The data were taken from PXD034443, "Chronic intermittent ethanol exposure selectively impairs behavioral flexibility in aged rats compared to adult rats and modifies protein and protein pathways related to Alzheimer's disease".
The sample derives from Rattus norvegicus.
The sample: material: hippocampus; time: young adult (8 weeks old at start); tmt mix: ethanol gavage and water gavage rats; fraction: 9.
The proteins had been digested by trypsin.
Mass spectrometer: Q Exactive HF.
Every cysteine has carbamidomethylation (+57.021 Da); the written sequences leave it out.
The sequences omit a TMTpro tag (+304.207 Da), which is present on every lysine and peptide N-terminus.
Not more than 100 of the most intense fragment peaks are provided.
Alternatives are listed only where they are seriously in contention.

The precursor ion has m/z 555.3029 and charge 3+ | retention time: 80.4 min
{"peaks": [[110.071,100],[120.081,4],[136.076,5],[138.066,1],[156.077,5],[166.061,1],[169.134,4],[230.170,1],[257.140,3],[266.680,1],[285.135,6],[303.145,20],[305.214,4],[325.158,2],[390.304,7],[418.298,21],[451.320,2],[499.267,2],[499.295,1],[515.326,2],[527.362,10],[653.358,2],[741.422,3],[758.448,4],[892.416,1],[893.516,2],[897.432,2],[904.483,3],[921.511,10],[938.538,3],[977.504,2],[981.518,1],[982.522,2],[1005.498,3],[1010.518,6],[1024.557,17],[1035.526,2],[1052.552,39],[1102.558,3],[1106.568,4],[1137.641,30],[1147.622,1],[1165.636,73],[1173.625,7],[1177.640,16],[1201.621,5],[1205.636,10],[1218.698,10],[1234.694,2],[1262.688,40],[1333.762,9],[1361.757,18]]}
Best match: ARPEYMLPVHF (confidence 99%)
Mods: only the fixed ones
Molecular formula: C72[13C]7H119N17[15N]2O18S
Precursor mass error: -0.5 ppm
Intensity explained: 75%
Backbone bonds with an ion: 7 of 10
Taxon: Rattus norvegicus
Precursor neutral mass: 1662.887 Da
Peak identities:
110.071	immonium H
120.081	immonium F
136.076	immonium Y
266.680	b2++
285.135	y2-H2O
303.145	y2
305.214	whole tag
499.267	y4
515.326	b2-NH3
741.422	b4-NH3
758.448	b4
893.516	a5
904.483	b5-NH3
921.511	b5
1024.557	a6
1035.526	b6-NH3
1052.552	b6
1137.641	a7
1147.622	b7-H2O
1165.636	b7
1234.694	a8
1262.688	b8
1333.762	a9
1361.757	b9